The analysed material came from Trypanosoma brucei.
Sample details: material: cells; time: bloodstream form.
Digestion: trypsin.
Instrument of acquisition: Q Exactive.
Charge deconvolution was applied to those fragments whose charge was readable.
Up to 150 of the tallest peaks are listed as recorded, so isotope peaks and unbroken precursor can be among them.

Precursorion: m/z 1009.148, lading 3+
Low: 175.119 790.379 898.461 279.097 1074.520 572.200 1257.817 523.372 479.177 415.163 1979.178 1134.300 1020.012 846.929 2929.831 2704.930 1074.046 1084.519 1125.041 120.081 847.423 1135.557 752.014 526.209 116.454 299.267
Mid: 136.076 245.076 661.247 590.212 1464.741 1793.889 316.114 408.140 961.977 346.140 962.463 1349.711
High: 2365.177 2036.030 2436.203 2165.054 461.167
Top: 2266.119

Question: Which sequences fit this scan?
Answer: [Gln->pyro-Glu]-QAYDEAVTELETLDDEAYRESNLIVR
Estimated probability: 99%

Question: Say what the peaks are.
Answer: 136.076 [imm. Y] | 175.119 [y(1)] | 245.076 [internal DE] | 279.097 [internal YD] | 316.114 [internal DEA] | 346.140 [b(3)] | 408.140 [internal YDE] | 461.167 [b(4)] | 479.177 [internal AYDE] | 572.200 [b(5)-H2O] | 590.212 [b(5)] | 661.247 [b(6)] | 790.379 [y(13)++] | 846.929 [y(14)++] | 961.977 [y(16)++] | 1074.046 [y(18)-H2O++] | 1074.520 [y(18)-NH3++] | 1125.041 [y(19)-NH3++] | 1349.711 [y(11)] | 1464.741 [y(12)] | 1793.889 [y(15)] | 2036.030 [y(17)] | 2165.054 [y(18)] | 2266.119 [y(19)] | 2365.177 [y(20)] | 2436.203 [y(21)]

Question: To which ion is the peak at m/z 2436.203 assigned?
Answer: The peak at m/z 2436.203 is the ion y(21), which here means the last 21 residues (AVTELETLDDEAYRESNLIVR), charge 1+.

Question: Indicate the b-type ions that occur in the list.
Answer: b3, b4, b5 and b6.

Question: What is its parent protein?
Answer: 14-3-3-like protein, putative (Tb11.01.1290, Q383X6), residues 221 to 246.